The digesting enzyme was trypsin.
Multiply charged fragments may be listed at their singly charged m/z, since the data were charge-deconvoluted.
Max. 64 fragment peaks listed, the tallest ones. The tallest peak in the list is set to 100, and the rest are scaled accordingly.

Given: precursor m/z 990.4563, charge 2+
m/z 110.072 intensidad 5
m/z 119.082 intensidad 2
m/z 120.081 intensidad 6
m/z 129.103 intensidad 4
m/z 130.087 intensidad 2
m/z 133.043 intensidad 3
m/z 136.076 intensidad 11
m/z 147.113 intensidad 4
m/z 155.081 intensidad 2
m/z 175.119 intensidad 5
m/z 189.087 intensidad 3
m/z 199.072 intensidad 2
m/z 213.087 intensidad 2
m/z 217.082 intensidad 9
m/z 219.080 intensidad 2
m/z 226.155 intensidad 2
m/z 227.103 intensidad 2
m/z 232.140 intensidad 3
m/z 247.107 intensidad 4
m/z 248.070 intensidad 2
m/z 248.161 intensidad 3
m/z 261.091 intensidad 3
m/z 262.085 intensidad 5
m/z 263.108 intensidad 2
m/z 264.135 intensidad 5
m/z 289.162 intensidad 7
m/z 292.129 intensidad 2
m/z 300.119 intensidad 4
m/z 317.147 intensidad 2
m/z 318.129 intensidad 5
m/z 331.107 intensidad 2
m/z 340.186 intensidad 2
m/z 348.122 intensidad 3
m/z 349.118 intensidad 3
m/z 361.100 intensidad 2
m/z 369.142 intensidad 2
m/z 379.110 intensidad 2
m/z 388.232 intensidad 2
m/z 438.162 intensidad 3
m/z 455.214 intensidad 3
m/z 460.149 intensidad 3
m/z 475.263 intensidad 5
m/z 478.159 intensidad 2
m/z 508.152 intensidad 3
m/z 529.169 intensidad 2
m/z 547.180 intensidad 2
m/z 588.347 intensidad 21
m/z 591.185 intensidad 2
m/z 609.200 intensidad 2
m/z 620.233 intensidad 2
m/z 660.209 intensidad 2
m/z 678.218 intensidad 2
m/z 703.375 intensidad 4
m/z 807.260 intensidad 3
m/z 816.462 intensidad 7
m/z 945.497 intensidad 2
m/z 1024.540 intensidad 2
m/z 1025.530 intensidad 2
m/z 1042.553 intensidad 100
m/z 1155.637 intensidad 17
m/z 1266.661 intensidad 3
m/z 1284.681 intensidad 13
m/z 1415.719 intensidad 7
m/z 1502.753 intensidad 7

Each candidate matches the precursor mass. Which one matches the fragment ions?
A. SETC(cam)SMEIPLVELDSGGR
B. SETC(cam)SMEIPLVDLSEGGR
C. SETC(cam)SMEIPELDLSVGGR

Answer C: SETC(cam)SMEIPELDLSVGGR. b and y ions matched: 12 for A, 12 for B and 17 for C.

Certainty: 99%
Explained peaks: 133.043 imm C(cam), 175.119 y1+, 189.087 a2+, 199.072 b2-H2O+, 217.082 b2+, 219.080 internal SM, 227.103 internal PE, 232.140 y2+, 248.070 internal C(cam)S, 261.091 internal ME, 262.085 internal TC(cam), 289.162 y3+, 300.119 b3-H2O+, 318.129 b3+, 331.107 internal TC(cam)S-H2O, 340.186 internal EIP, 348.122 internal SME, 349.118 internal TC(cam)S, 361.100 internal C(cam)SM-H2O, 379.110 internal C(cam)SM, 388.232 y4+, 455.214 internal PELD, 460.149 b4-H2O+, 475.263 y5+, 478.159 b4+, 508.152 internal C(cam)SME, 547.180 b5-H2O+, 588.347 y6+, 678.218 b6-H2O+, 703.375 y7+, 807.260 b7-H2O+, 816.462 y8+, 945.497 y9+, 1024.540 y10-H2O+, 1025.530 y10-NH3+, 1042.553 y10+, 1155.637 y11+, 1266.661 y12-H2O+, 1284.681 y12+, 1415.719 y13+, 1502.753 y14+